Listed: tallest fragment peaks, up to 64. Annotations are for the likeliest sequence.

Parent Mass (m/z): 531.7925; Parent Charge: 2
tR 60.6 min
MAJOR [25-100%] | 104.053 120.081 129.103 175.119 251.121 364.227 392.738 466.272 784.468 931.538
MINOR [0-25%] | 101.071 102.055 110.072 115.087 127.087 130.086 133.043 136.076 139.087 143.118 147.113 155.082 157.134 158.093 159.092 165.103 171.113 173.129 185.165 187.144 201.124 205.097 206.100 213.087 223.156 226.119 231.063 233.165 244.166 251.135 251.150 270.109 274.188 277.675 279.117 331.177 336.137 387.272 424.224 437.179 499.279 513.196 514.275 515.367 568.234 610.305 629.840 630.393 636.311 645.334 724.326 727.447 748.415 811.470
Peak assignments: 175.119 y1+ +R, 274.188 y2+ +V, 387.272 y3+ +L, 515.367 y4+ +K, 630.393 y5+ +D, 727.447 y6+ +P, 364.227 y6++, 784.468 y7+ +G, 392.738 y7++, 931.538 y8+ +F, 466.272 y8++, 279.117 b2+ +MF, 336.137 b3+ +G, 158.093 y1-NH3+, 251.121 a2+, 127.087 internal GP-CO, 155.082 internal GP, 205.097 internal FG, 213.087 internal PD, 270.109 internal GPD, 104.053 M immonium, 120.081 F immonium
Assignment: MFGPDKLVR
Reliability: 0.99
Theoretical neutral mass: 1061.5692 Da; Order not fixed by the main ion series: none

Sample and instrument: Species: Homo sapiens. The protease here was trypsin. Note that fragmentation was by HCD.